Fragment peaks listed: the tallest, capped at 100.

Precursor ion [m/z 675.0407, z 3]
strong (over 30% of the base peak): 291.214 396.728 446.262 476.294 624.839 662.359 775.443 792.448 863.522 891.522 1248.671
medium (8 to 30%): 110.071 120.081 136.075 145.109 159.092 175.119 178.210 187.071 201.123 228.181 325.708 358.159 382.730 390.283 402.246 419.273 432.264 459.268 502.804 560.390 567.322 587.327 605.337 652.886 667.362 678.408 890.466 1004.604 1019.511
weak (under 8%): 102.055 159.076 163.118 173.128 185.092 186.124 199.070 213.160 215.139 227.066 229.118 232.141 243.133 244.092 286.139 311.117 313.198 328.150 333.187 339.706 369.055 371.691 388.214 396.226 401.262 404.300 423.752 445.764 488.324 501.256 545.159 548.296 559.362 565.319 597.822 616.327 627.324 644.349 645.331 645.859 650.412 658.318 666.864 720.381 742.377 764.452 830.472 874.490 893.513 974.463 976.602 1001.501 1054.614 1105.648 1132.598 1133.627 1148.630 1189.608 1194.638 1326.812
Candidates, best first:
#1 [iTRAQ4plex]-RYTLNVLEDLGEGQK[iTRAQ4plex] | secure
Bonds covered: 12 of 14 | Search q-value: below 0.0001 | Source protein: Plastin-3 (Pls3, Q99K51) | Residues: 504-518 | Precursor neutral mass: 2022.100 Da | Order taken from the database: R1-T3
Matched peaks:
- 102.055: imm(E)
- 136.075: imm(Y)
- 145.109: tag ion
- 159.076: int(GE-CO)
- 187.071: int(GE)
- 201.123: int(DL-CO)
- 213.160: int(VL)
- 215.139: int(TL)
- 229.118: int(DL)
- 243.133: int(LE)
- 244.092: int(GEG)
- 286.139: int(DLG)
- 291.214: y(1)
- 339.706: b(4)^2
- 358.159: int(LED)
- 388.214: b(5)-NH3^2
- 396.728: b(5)^2
- 401.262: y(2)-H2O
- 402.246: y(2)-NH3
- 419.273: y(2)
- 446.262: b(6)^2
- 459.268: y(3)-NH3
- 476.294: y(3)
- 501.256: y(8)-H2O^2
- 502.804: b(7)^2
- 548.296: b(3)-NH3
- 565.319: b(3)
- 567.322: b(8)^2
- 587.327: y(4)-H2O
- 605.337: y(4)
- 624.839: b(9)^2
- 644.349: y(5)-H2O
- 645.331: y(5)-NH3
- 650.412: a(4)
- 662.359: y(5)
- 678.408: b(4)
- 764.452: a(5)
- 775.443: y(6)
- 792.448: b(5)
- 863.522: a(6)
- 874.490: b(6)-NH3
- 890.466: y(7)
- 891.522: b(6)
- 976.602: a(7)
- 1001.501: y(8)-H2O
- 1004.604: b(7)
- 1019.511: y(8)
- 1132.598: y(9)
- 1248.671: b(9)

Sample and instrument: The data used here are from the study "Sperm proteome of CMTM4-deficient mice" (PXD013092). The sample material stems from Mus musculus. Sample conditions: material: sperm; itraq mix: Cmtm4 knockout and wild type. The protein sample was treated with trypsin for digestion. The mass spectrometer used for acquisition was Q Exactive.